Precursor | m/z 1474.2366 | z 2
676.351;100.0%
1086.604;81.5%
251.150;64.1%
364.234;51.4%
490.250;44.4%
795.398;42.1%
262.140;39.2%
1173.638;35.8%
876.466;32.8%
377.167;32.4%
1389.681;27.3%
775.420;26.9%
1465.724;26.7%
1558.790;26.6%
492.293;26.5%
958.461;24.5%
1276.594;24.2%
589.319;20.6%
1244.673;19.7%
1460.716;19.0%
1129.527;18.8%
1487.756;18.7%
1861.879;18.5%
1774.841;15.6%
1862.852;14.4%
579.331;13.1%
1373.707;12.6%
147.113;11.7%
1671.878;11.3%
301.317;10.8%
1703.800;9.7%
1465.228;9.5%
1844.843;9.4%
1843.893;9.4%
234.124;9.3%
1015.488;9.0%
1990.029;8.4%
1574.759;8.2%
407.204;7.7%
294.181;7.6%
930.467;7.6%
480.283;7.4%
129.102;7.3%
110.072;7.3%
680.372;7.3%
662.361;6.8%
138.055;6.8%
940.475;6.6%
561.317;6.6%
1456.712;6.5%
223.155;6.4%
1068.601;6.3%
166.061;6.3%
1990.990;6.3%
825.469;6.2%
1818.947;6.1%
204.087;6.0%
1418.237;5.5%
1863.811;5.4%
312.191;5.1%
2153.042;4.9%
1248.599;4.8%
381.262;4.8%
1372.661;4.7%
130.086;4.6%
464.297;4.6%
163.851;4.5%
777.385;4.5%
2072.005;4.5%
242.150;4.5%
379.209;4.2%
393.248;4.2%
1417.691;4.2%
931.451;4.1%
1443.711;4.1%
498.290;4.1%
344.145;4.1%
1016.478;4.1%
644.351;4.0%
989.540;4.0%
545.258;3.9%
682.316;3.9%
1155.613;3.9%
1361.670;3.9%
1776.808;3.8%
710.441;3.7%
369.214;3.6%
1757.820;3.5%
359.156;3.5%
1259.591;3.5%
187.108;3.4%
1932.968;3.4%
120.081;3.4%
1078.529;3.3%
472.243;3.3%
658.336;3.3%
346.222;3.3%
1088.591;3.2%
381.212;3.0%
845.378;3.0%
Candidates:
1. LHLQSTDYGNFLANEASPLTVSVIDDK [almost certain]
Monoisotopic mass: 2946.4611 Da
Matched intensity: 84%
Bond coverage: 24 of 26
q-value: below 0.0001
Protein match: V-type proton ATPase subunit d 1 (Atp6v0d1, P51863)
Location: 47-73
Taxon: Mus musculus
Precursor neutral mass: 2946.459 Da
Residues the ladder does not order: S5-T6, P18-L19
Explained peaks: 110.072 is immonium H, 120.081 is immonium F, 129.102 is y1-H2O, 130.086 is y1-NH3, 147.113 is y1, 187.108 is internal-VS, 223.155 is a2, 242.150 is internal-LQ, 251.150 is b2, 262.140 is y2, 294.181 is internal-PLT-H2O, 312.191 is internal-PLT, 344.145 is internal-IDD, 346.222 is b3-H2O, 359.156 is y3-H2O, 364.234 is b3, 369.214 is internal-ASPL, 377.167 is y3, 379.209 is internal-HLQ, 464.297 is a4, 472.243 is y4-H2O, 490.250 is y4, 492.293 is b4, 498.290 is internal-PLTVS, 561.317 is b5-H2O, 589.319 is y5, 658.336 is y6-H2O, 662.361 is b6-H2O, 676.351 is y6, 680.372 is b6, 775.420 is y7, 777.385 is b7-H2O, 795.398 is b7, 876.466 is y8, 930.467 is a8, 958.461 is b8, 1015.488 is b9, 1068.601 is y10-H2O, 1086.604 is y10, 1129.527 is b10, 1173.638 is y11, 1244.673 is y12, 1248.599 is a11, 1276.594 is b11, 1372.661 is b12-NH3, 1373.707 is y13, 1389.681 is b12, 1417.691 is y26^2+, 1460.716 is b13, 1465.228 is precursor-H2O^2+, 1465.724 is precursor-NH3^2+, 1487.756 is y14, 1558.790 is y15, 1574.759 is b14, 1671.878 is y16, 1703.800 is b15, 1757.820 is b16-NH3, 1774.841 is b16, 1818.947 is y17, 1844.843 is b17-NH3, 1861.879 is b17, 1990.029 is y19, 2072.005 is b19

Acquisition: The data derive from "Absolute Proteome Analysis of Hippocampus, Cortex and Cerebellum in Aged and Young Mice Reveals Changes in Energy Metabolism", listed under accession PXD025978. The origin of the sample is Mus musculus. Recorded for this sample: strain: C57BL/10J; extract: SDS lysate, MED FASP LysC and trypsin digest. Proteins were digested with trypsin. Tandem mass spectra were obtained on Q Exactive HF by means of HCD fragmentation.